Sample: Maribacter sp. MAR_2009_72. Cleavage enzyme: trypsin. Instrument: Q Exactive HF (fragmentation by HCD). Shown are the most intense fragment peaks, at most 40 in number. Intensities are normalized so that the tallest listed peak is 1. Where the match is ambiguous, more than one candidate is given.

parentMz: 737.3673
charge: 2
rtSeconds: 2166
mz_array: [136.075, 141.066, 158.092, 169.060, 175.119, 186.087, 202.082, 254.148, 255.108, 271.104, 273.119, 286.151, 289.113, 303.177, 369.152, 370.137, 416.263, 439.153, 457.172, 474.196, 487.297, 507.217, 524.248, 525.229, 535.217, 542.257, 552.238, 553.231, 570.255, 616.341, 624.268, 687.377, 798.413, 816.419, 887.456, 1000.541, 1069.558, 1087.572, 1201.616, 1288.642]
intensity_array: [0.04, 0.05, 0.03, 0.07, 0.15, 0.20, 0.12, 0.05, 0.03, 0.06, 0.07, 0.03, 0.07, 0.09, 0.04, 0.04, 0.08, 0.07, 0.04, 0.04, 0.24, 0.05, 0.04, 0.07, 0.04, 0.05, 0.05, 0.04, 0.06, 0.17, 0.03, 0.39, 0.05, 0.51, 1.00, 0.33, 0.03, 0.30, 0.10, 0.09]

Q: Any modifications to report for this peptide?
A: No modifications to list.

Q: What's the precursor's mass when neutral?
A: 1472.720 Da, calculated as (m/z − 1.00728) × 2.

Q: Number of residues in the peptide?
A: The peptide has 14 residues.

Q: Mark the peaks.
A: 158.092 a2 | 169.060 b2-NH3 | 175.119 y1 | 186.087 b2 | 202.082 int. NS | 255.108 b3-H2O | 271.104 int. SNS-H2O | 273.119 b3 | 286.151 y2-NH3 | 289.113 int. SNS | 303.177 y2 | 369.152 b4-H2O | 370.137 b4-NH3 | 416.263 y3 | 457.172 b5-NH3 | 474.196 b5 | 487.297 y4 | 570.255 b6-NH3 | 616.341 y5 | 687.377 y6 | 798.413 y7-H2O | 816.419 y7 | 887.456 y8 | 1000.541 y9 | 1069.558 y10-H2O | 1087.572 y10 | 1201.616 y11 | 1288.642 y12

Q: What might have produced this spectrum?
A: ANSNSLAEAEALQR
Assignment confidence: 99%